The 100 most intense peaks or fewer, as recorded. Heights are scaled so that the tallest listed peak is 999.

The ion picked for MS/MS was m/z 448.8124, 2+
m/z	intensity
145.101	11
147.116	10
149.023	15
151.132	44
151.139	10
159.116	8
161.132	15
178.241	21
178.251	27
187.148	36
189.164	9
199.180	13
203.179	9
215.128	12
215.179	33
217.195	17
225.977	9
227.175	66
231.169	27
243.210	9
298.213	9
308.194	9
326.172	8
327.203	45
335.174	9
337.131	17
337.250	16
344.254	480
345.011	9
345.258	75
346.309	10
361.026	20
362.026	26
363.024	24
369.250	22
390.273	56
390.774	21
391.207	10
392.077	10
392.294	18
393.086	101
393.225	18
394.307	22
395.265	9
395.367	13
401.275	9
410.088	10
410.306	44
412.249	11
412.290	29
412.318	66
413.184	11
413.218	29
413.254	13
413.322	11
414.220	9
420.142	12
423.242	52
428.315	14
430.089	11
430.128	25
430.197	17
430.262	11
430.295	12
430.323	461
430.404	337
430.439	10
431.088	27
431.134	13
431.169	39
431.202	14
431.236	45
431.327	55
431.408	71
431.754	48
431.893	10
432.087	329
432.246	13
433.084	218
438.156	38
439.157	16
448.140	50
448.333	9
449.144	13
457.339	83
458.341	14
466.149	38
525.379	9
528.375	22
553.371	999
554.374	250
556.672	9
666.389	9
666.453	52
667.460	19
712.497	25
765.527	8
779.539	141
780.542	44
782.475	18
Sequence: AILAAILLV (prob. 0.95)
Modified residues: none; Calculated monoisotopic mass: 895.6106 Da; Error: -0.4 ppm; Explained intensity: 43%; Bond coverage: 7 of 8; Measured neutral mass: 895.610 Da; Order not fixed by the main ion series: A1-I2
Fragment assignments:
mz,ion
199.180,internal IL-CO
227.175,internal IL
231.169,y2+
298.213,b3+
344.254,y3+
345.258,y3+ isotope
369.250,b4+
457.339,y4+
458.341,y4+ isotope
525.379,a6+
528.375,y5+
553.371,b6+
554.374,b6+ isotope
666.453,b7+
667.460,b7+ isotope
712.497,y7+
779.539,b8+
780.542,b8+ isotope

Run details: The sample is from Homo sapiens. Conditions of this sample: material: CD34-enriched hematopoietic progenitor cells from mobilized blood; clinical group: benign (no hematological malignancy); extract: HLA class I peptides (W6/32 immunoaffinity); method: nano-LC-MS/MS, Orbitrap Fusion Lumos, CID, positive. Data were acquired on peptides that had not been treated with a protease. The experiment used CID for fragmentation.